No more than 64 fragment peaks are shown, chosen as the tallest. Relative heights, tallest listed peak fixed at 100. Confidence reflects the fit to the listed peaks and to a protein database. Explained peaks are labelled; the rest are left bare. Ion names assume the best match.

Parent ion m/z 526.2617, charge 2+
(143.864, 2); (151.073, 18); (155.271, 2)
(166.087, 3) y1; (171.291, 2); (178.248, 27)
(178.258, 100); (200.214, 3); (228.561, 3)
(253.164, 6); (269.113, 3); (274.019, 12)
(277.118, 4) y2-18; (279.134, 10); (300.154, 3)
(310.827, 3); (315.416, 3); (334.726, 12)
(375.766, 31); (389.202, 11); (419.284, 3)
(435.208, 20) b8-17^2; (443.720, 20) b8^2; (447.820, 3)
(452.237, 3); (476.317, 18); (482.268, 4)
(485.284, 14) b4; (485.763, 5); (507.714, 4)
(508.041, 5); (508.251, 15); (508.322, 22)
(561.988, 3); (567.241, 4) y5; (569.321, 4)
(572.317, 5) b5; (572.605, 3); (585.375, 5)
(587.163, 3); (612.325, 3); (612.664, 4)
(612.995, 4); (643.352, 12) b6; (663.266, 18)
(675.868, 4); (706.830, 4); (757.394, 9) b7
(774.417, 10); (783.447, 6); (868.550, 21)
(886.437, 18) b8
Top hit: TRNISANEF - 0.99
Modifications: none; Mass error: -0.5 ppm; Share of listed intensity explained: 20%; Backbone bonds with an ion: 5 of 8; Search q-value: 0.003; Organism: Homo sapiens; Neutral mass: 1050.509 Da

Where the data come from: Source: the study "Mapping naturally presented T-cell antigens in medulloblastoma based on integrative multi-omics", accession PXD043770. The sample analysed here came from Homo sapiens. Sample conditions: material: brain tumor tissue; clinical group: medulloblastoma; extract: HLA class I immunoprecipitation (W6/32). No protease was added before measurement. Measured on Orbitrap Fusion Lumos (CID).